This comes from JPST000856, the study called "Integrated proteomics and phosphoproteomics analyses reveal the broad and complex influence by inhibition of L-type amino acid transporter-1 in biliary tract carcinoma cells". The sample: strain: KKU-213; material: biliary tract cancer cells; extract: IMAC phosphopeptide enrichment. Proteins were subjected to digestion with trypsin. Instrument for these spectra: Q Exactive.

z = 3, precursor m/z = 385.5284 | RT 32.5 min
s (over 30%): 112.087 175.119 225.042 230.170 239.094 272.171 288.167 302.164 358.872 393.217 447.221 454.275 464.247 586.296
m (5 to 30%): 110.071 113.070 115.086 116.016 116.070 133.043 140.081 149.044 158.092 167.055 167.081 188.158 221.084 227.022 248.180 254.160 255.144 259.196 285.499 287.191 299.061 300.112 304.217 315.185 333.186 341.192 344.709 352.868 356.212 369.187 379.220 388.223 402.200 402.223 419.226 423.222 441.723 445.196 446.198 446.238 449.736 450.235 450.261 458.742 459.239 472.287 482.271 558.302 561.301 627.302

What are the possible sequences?
- [TMT6plex]-GC[Carbamidomethyl]RLS[Phospho]PR: 99%

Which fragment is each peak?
{"immonium R-NH3": 112.087, "immonium C(cam)": 133.043, "y1-NH3": 158.092, "y1": 175.119, "cleaved tag": 230.170, "y2-H2O": 254.160, "y2-NH3": 255.144, "a1": 259.196, "y2": 272.171, "b1": 287.191, "b3++": 302.164, "y3-H3PO4": 341.192, "precursor-H3PO4+++": 352.868, "b5-H3PO4++": 393.217, "a2": 419.226, "b2": 447.221, "y4-H3PO4": 454.275, "b3-NH3": 586.296}

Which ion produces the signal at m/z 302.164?
m/z 302.164 is b3++: the first 3 residues (GCR), charge 2+.

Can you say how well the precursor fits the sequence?
Calculated m/z: 385.5283; error: +0.3 ppm.

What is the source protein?
CTP synthase 1 (CTPS1, P17812), residues 558 to 564.

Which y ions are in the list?
y1 and y2.